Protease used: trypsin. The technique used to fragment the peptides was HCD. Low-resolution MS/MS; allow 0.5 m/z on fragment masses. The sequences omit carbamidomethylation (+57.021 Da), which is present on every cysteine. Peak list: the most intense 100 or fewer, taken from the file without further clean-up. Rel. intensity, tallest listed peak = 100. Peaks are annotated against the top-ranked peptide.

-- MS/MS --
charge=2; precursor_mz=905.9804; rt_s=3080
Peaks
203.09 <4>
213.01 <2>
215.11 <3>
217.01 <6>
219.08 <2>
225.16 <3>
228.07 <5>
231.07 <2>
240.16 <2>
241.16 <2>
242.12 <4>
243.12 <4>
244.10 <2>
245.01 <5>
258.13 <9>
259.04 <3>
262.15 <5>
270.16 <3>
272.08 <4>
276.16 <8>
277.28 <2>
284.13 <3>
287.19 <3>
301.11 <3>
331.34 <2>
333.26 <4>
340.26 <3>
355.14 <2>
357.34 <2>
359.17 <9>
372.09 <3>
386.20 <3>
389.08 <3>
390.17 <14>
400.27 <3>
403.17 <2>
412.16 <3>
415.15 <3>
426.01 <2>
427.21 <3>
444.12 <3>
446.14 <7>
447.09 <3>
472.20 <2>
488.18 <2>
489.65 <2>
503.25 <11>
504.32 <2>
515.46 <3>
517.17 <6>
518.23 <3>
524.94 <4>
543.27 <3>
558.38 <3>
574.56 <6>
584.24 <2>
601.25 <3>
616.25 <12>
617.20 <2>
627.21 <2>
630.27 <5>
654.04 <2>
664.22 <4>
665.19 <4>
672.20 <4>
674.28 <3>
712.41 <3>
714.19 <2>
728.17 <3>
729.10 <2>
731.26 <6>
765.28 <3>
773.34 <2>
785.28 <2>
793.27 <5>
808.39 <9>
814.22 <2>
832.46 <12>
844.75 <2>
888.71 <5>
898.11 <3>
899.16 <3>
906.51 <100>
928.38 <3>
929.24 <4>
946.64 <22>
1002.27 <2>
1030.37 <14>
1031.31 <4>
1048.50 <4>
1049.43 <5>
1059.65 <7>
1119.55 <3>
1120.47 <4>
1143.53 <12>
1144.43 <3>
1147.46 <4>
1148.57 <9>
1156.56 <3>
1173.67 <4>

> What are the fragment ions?
a2 at 242.12; b2 at 270.16; y2 at 276.16; y3 at 389.08; y4 at 446.14; y4 isotope at 447.09; y5 at 517.17; y6 at 664.22; b7 at 814.22; b9-H2O at 1030.37; b9 at 1048.50; b10 at 1147.46

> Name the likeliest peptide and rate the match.
RLPFENGYAVFAGLEK
Conf.: 95%
Not ruled out: none

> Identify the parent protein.
Nicotinate phosphoribosyltransferase (pncB, O32090), residues 44 to 59.

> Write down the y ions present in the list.
y2, y3, y4, y5 and y6.

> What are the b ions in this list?
b2, b7, b9 and b10.